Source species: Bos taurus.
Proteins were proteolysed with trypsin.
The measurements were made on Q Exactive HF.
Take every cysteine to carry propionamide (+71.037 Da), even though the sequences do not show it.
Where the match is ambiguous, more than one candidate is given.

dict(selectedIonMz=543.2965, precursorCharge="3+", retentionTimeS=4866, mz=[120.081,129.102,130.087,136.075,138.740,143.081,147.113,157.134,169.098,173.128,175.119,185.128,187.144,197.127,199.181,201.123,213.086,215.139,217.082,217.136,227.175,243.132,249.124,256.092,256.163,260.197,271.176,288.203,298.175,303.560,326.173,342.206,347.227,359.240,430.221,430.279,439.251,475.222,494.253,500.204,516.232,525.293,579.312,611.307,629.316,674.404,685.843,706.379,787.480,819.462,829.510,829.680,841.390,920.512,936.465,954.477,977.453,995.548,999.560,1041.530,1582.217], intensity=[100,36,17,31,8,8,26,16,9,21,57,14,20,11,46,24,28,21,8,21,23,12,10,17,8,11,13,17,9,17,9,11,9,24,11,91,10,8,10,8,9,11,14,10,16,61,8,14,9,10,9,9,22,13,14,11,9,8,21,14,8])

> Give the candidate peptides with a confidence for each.
LLDTGEPDLMLAALR 99%

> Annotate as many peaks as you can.
| m/z | ion |
|---|---|
| 175.119 | y1 |
| 199.181 | a2 |
| 227.175 | b2 |
| 256.163 | LAA internal |
| 271.176 | y2-NH3 |
| 288.203 | y2 |
| 326.173 | PDL internal |
| 342.206 | b3 |
| 359.240 | y3 |
| 430.279 | y4 |
| 611.307 | b6-H2O |
| 629.316 | b6 |
| 674.404 | y6 |
| 787.480 | y7 |
| 841.390 | b8 |
| 936.465 | b9-H2O |
| 954.477 | b9 |
| 999.560 | y9 |
Likely interfering peptide: IPEGSILTLDMLTVK, charge 3, m/z 543.97; its peaks: y1 147.113, y3 347.227, y6 706.379, y7 819.462, y8 920.512